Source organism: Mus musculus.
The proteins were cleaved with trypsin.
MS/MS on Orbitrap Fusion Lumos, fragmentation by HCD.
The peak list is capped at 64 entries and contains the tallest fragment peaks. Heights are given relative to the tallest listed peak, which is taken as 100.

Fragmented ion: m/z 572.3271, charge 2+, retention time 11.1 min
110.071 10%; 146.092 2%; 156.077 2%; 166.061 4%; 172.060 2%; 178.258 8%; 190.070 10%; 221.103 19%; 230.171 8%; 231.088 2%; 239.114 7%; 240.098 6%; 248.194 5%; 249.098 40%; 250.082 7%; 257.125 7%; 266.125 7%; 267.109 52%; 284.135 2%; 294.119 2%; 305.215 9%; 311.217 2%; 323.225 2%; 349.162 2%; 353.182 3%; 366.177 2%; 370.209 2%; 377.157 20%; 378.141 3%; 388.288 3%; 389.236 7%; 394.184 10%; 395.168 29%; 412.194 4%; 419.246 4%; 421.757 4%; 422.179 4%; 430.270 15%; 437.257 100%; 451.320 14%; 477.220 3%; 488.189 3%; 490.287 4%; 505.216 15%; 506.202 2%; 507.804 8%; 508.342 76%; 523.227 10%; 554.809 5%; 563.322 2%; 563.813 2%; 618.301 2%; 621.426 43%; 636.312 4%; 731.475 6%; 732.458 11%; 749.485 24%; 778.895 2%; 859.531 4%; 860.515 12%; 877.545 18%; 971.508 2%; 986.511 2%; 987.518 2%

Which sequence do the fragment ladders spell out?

Taking the precursor at m/z 572.3271 with its charge of 2+, we get a neutral mass of 1142.640 Da.

Starting from water plus a proton (19.018), the y series reads from the C-terminus:
y1 451.320: +432.302 = K(+304.21)
y2 508.342: +57.022 = G
y3 621.426: +113.084 = L/I
y4 749.485: +128.059 = Q
y5 877.545: +128.060 = Q
Gap from the last y ion to MH+: 266.10 = a gap that could be E + H

For the b series, read from the N-terminus and start from a proton (1.007):
b2 267.109: +266.102 = a gap that could be E + H
b3 395.168: +128.059 = Q
b4 523.227: +128.059 = Q
b5 636.312: +113.085 = L/I
Remainder from the last b ion to MH+ minus water: 489.32 = a gap that could be G + K(+304.21)

What the steps support is [266.102 Da]QQLGK(tmtpro); they leave the rest open. L stands for leucine or isoleucine, which have the same mass.

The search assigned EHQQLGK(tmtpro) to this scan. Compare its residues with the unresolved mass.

266.102: EH, 266.102 by calculation
Total: 1142.637 Da calculated, 1142.640 Da from the precursor.

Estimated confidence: 0.99
Annotation: 110.071 is Imm-H; 239.114 is a(2); 249.098 is b(2)-H2O; 257.125 is internal QQ; 266.125 is internal HQ; 267.109 is b(2); 305.215 is whole tag; 370.209 is internal QQL; 377.157 is b(3)-H2O; 378.141 is b(3)-NH3; 394.184 is internal HQQ; 395.168 is b(3); 451.320 is y(1); 505.216 is b(4)-H2O; 506.202 is b(4)-NH3; 507.804 is y(6)^2+; 508.342 is y(2); 523.227 is b(4); 563.322 is prec-H2O^2+; 563.813 is prec-NH3^2+; 618.301 is b(5)-H2O; 621.426 is y(3); 636.312 is b(5); 731.475 is y(4)-H2O; 732.458 is y(4)-NH3; 749.485 is y(4); 860.515 is y(5)-NH3; 877.545 is y(5)